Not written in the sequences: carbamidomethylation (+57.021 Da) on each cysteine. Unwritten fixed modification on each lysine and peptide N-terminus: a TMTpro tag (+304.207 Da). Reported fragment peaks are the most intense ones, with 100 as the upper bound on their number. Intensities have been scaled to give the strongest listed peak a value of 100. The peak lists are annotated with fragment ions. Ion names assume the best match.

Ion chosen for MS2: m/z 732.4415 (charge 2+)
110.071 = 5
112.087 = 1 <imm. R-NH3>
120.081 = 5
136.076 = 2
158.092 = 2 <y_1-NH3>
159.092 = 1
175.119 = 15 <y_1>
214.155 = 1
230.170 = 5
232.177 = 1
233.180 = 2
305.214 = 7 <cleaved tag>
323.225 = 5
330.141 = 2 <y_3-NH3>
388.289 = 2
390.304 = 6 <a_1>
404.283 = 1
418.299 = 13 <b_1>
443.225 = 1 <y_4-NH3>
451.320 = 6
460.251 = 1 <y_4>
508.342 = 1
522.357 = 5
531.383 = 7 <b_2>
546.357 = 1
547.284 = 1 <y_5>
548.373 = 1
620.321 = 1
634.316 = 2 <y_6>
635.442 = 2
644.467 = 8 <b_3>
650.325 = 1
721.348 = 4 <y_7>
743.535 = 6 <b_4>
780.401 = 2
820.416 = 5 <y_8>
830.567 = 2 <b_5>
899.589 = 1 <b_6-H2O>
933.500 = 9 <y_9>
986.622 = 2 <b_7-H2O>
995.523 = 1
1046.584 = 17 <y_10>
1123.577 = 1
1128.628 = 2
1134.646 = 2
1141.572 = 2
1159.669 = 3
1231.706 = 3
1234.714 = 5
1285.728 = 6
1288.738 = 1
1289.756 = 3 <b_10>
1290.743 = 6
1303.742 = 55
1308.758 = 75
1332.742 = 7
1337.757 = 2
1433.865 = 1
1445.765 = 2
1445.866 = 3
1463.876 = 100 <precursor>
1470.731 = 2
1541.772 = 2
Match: IILVSSSLGDR (confidence 99%)
Modifications: only the fixed ones; Calculated mass: 1462.8680 Da; Precursor mass error: +0.3 ppm; Protein: Sortilin-related VPS10 domain containing receptor 2 (Sorcs2, D3ZW09); Measured neutral mass: 1462.868 Da; Residues the ladder does not order: L8-D10

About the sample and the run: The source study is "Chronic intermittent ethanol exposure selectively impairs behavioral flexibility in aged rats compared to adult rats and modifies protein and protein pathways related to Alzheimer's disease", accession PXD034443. Taxon: Rattus norvegicus. Sample details: material: hippocampus; time: young adult (8 weeks old at start); tmt mix: ethanol gavage and water gavage rats; fraction: 16. Enzymatic digestion was performed using trypsin. Data were collected on Q Exactive HF.